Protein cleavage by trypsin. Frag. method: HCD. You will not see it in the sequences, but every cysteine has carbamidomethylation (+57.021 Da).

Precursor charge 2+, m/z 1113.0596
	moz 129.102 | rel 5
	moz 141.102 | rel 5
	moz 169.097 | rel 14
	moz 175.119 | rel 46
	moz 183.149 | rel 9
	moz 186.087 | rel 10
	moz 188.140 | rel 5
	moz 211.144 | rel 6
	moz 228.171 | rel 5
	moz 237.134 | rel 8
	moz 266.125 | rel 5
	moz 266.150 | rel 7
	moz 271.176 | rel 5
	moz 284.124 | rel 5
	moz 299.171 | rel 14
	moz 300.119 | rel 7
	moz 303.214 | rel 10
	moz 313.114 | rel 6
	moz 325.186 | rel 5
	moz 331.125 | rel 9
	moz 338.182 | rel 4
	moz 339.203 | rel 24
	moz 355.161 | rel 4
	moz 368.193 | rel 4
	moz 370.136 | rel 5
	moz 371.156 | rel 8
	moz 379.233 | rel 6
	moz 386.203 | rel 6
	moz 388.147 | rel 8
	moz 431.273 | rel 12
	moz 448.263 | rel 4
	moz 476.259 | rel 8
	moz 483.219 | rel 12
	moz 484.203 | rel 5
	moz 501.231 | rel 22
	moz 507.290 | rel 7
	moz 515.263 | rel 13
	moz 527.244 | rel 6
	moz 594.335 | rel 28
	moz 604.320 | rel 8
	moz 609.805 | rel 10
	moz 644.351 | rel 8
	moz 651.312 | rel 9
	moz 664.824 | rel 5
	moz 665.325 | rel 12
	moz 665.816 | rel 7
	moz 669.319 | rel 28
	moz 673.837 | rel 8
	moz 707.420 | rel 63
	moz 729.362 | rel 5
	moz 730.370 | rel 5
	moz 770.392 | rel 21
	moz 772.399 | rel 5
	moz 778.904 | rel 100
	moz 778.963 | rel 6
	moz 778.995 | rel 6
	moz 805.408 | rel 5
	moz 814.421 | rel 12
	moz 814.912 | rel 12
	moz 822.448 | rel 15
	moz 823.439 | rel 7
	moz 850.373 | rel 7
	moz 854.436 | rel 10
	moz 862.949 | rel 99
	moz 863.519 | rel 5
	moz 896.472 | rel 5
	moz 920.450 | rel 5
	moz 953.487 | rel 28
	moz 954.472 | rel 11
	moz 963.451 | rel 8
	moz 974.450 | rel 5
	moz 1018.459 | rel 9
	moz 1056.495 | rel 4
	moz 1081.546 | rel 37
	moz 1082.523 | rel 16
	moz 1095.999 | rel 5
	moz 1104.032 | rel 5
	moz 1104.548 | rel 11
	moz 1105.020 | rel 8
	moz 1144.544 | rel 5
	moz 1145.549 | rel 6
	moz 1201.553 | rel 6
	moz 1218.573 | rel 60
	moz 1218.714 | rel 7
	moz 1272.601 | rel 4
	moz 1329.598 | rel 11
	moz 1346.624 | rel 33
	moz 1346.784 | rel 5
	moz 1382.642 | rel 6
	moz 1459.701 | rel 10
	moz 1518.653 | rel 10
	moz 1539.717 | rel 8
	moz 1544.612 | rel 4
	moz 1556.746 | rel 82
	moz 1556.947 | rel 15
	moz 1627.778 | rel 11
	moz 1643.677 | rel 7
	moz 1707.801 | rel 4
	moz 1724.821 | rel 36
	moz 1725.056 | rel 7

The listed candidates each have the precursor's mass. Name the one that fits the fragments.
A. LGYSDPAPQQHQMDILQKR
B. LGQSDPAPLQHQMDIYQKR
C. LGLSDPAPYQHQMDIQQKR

Best fit: B
A count of matched b and y ions gives 3 for A, 18 for B and 3 for C.

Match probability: 99%
Matched peaks:
m/z 778.904: y12++
m/z 862.949: y14++
m/z 707.420: y5
m/z 175.119: y1
m/z 1081.546: y8
m/z 953.487: y7
m/z 594.335: y4
m/z 669.319: b7
m/z 339.203: internal PLQ
m/z 501.231: b5
m/z 770.392: y12-NH3++
m/z 822.448: y6
m/z 299.171: b3
m/z 169.097: internal PA
m/z 665.325: y10-NH3++
m/z 483.219: b5-H2O
m/z 814.421: y13++
m/z 431.273: y3
m/z 1104.548: parent-NH3++
m/z 854.436: y14-NH3++
m/z 609.805: y9++
m/z 186.087: internal GQ
m/z 303.214: y2
m/z 183.149: internal PL-CO
m/z 331.125: internal QSD
m/z 651.312: b7-H2O
m/z 644.351: internal PAPLQH
m/z 604.320: internal PLQHQ
m/z 673.837: y10++
m/z 388.147: internal GQSD
m/z 371.156: internal SDPA
m/z 476.259: internal PLQH
m/z 507.290: internal PAPLQ
m/z 300.119: internal SDP
m/z 266.150: internal PAP
m/z 211.144: internal PL
m/z 379.233: internal PAPL
m/z 313.114: internal QSD-H2O
m/z 386.203: b4
m/z 141.102: internal PA-CO
m/z 484.203: b5-NH3
m/z 730.370: y11++
m/z 664.824: y10-H2O++
m/z 271.176: a3
m/z 284.124: internal DPA
m/z 266.125: internal QH
m/z 368.193: b4-H2O